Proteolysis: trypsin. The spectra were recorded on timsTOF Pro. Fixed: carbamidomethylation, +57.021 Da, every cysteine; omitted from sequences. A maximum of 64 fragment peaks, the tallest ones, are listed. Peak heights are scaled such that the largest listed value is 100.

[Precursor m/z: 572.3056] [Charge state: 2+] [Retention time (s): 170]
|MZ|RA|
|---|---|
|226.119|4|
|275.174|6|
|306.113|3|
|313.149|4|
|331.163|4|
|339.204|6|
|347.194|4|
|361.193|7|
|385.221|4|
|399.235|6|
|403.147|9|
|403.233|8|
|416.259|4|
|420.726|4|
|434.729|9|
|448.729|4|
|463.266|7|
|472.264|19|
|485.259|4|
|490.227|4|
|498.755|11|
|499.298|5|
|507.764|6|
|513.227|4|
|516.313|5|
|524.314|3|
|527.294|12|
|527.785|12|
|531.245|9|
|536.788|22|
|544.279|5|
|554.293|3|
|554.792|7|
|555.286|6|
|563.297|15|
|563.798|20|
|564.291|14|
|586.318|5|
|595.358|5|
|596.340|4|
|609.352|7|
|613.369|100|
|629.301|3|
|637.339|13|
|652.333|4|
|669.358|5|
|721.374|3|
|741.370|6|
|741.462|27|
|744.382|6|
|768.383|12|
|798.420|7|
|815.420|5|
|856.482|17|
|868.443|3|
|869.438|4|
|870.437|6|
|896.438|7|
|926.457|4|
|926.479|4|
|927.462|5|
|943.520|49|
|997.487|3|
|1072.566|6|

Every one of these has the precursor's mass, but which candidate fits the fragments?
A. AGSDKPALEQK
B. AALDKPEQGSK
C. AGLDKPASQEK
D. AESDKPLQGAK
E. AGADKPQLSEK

Option D, AESDKPLQGAK.

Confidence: 99%
Annotation: 275.17: y3, 313.15: int SDK-H2O, 331.16: int SDK, 339.20: int PLQ, 385.22: y4-H2O, 403.15: b4, 403.23: y4, 463.27: y9-H2O²⁺, 472.26: y9²⁺, 513.23: b5-H2O, 516.31: y5, 527.79: y10-H2O²⁺, 531.25: b5, 536.79: y10²⁺, 563.30: prec-H2O²⁺, 563.80: prec-NH3²⁺, 596.34: y6-NH3, 613.37: y6, 741.37: b7, 741.46: y7, 856.48: y8, 869.44: b8, 926.46: b9, 926.48: y9-NH3, 927.46: b9+i, 943.52: y9, 997.49: b10, 1072.57: y10